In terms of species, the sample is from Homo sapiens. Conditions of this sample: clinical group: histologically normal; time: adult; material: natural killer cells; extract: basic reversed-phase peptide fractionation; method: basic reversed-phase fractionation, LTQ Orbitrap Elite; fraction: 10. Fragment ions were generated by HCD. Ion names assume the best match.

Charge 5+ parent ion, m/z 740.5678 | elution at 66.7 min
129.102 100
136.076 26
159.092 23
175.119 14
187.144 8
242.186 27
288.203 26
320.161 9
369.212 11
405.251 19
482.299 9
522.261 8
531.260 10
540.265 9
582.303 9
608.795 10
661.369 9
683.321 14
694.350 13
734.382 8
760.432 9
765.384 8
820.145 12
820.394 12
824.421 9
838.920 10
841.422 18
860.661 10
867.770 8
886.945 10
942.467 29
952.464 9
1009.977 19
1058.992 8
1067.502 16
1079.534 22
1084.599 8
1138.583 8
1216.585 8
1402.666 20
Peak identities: 175.119 is y1 +R; 288.203 is y2 +L; 694.350 is y5 +YNE; 841.422 is y6 +F; 942.467 is y7 +T; 1079.534 is y8 +H; 540.265 is y8^2+; 1216.585 is y9 +H; 608.795 is y9^2+; 1402.666 is y10 +W; 886.945 is y13^2+ +EKI; 952.464 is y14^2+ +M; 1009.977 is y15^2+ +D; 1067.502 is y16^2+ +D; 242.186 is b2 +LK; 405.251 is b3 +Y; 531.260 is y8-H2O^2+; 1058.992 is y16-NH3^2+; 136.076 is imm Y; 159.092 is imm W
ID: LKYPIEHGIITNWDDMEKIWHHTFYNELR
Est. probability: 0.98
Next best: none close
Elemental formula: C172H248N44O46S
Monoisotopic mass: 3697.8140 Da
Precursor error: -3.1 ppm